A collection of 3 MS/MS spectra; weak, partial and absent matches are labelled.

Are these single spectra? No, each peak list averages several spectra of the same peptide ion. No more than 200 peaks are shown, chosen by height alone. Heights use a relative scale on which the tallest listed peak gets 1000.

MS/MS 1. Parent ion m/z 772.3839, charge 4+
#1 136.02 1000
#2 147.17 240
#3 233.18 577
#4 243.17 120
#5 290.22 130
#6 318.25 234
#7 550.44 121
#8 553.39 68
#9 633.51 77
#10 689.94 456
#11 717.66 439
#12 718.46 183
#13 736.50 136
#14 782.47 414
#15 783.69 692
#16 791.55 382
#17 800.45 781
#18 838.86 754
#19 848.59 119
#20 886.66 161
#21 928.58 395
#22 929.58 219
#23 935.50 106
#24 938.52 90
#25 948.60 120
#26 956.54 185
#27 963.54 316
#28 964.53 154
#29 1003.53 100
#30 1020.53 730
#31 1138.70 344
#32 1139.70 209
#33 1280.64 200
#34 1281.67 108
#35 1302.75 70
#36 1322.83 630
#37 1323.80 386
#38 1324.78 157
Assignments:
ion	m/z
imm. Y	136.02
y1	147.17
b10-H2O(2+)	550.44
b5-NH3	553.39
y18(3+)	689.94
b7-H2O	782.47
y14(2+)	783.69
y7	791.55
b7	800.45
y8	928.58
y8+i	929.58
a8	935.50
b8	963.54
b8+i	964.53
b9-NH3	1003.53
b9	1020.53
y10	1138.70
y10+i	1139.70
b11	1280.64
b11+i	1281.67
y12	1322.83
y12+i	1323.80
Sequences that fit:
- M(ox)HLTATEYGPYLQNEPSPLHTTTIVEK [90%]

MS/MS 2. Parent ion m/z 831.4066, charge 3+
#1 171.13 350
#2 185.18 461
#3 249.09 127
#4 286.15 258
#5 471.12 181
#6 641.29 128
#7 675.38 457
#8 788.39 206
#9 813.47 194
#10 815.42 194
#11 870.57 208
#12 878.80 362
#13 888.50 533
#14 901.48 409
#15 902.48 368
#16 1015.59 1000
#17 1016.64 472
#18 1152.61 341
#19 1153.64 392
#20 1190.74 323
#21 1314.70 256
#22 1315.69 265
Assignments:
ion	m/z
b2	171.13
b3	286.15
y12-H2O(3+)	471.12
y6	675.38
y7	788.39
y14(2+)	815.42
y15(2+)	878.80
y8	902.48
y9	1015.59
y9+i	1016.64
y10	1152.61
y11	1315.69
Sequences that fit:
- LGDDDYGQSLLYHLNIN(deam)GVQTR [70%]
- LGDDDYGQSLLYHLNINGVQ(deam)TR [15%]

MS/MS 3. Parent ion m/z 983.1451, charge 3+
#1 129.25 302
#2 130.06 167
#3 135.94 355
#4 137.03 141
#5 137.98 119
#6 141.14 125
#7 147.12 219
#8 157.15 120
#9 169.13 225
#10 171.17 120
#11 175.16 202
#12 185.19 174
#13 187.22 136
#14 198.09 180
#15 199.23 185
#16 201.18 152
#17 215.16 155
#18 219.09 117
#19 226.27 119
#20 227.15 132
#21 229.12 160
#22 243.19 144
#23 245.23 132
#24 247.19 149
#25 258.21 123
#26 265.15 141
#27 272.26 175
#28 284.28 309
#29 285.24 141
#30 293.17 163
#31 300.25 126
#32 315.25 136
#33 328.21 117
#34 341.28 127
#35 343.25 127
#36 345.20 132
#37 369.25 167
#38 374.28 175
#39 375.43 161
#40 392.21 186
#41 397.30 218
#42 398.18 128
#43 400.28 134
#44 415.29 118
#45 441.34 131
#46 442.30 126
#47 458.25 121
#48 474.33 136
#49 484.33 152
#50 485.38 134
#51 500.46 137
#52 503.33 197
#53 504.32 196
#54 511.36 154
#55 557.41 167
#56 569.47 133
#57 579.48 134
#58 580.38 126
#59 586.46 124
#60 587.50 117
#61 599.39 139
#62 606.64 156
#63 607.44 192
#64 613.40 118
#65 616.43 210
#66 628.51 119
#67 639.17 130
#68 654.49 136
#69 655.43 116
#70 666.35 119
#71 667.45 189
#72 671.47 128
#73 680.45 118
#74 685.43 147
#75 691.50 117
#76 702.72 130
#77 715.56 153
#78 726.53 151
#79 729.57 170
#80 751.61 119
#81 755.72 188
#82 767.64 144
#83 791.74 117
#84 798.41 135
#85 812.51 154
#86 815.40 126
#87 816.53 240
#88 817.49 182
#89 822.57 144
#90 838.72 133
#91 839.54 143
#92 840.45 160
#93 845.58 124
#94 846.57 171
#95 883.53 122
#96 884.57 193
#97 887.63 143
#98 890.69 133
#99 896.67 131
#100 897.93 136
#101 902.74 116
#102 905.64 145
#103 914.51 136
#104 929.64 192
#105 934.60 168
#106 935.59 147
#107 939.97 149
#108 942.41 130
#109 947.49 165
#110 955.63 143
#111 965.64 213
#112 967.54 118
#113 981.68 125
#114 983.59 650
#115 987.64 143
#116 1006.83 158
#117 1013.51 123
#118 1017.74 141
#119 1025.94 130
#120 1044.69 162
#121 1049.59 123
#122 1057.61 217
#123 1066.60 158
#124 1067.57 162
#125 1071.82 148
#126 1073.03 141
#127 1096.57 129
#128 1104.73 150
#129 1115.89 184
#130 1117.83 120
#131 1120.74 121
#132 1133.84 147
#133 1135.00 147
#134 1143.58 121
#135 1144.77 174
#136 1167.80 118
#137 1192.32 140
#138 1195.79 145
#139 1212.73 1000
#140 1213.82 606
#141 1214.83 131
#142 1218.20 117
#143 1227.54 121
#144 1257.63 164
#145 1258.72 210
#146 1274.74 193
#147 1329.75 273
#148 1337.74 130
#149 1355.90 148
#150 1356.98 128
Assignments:
ion	m/z
y1-H2O	129.25
imm. Y	135.94
y1	147.12
b2	171.17
b3	272.26
y3	374.28
y4	503.33
y5-NH3	599.39
y5	616.43
b6	685.43
y6	729.57
b14(2+)	751.61
y7	816.53
y8	929.64
y9	1044.69
b20(2+)	1066.60
y11	1212.73
Sequences that fit:
- LGTSYYTDDGNSVQSFPADLSLLEQVK [99%]

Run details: The sample under study is from Zea mays. Ions fragmented via HCD. Fragment tolerance: 0.5 m/z.